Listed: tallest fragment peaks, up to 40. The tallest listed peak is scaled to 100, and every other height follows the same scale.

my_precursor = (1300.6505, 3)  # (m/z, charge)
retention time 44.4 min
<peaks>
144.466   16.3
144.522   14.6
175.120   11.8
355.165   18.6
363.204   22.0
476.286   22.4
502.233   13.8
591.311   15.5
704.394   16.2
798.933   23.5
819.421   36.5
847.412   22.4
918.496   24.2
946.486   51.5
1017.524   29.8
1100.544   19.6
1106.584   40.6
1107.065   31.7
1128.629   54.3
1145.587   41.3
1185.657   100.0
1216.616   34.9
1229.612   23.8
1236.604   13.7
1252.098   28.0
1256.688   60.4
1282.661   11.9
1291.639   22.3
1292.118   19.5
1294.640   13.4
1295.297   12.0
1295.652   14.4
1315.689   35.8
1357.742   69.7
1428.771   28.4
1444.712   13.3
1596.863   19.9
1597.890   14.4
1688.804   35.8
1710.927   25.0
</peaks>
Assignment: IREDWFVAQAVEEDPQEFGGPAATAGPIVDLDISTR
Match confidence: confident
Modified residues: none
Molecular formula: C173H263N45O58
Theoretical neutral mass: 3898.9014 Da
Mass error: +7.3 ppm
Explained intensity: 80%
Backbone bonds with an ion: 22 of 35
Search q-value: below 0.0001
Protein: Conserved domain protein (DVU_1985, Q72AK7)
Protein's organism: Nitratidesulfovibrio vulgaris
Order taken from the database: I1-F6, E13-D14, P15-F18, P21-A22, P27-I28, S34-T35
Interpreted peaks:
y1+ 175.12
int PQE 355.17
y3+ 363.20
y4+ 476.29
int PQEF 502.23
y5+ 591.31
y6+ 704.39
y16++ 798.93
y7+ 819.42
b6+ 847.41
y8+ 918.50
b7+ 946.49
b8+ 1017.52
y22++ 1106.58
y10+ 1128.63
b9+ 1145.59
y11+ 1185.66
b10+ 1216.62
b22++ 1236.60
y12+ 1256.69
p-H2O+++ 1294.64
b11+ 1315.69
y13+ 1357.74
y14+ 1428.77
b12+ 1444.71
y16+ 1596.86
b14+ 1688.80
y18+ 1710.93

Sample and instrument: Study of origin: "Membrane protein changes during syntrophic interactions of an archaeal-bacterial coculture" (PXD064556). The study's record names Nitratidesulfovibrio vulgaris str. Hildenborough and Methanococcus maripaludis S2. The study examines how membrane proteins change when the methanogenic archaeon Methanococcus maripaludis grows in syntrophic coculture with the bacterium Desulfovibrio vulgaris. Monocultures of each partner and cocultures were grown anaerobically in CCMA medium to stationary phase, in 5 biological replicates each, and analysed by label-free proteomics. Recorded for this sample: material: whole cells; medium: CCMA medium, anaerobic, 37 °C; time: stationary phase. The protease here was trypsin. Precursors were fragmented using HCD; instrument: Orbitrap Exploris 480.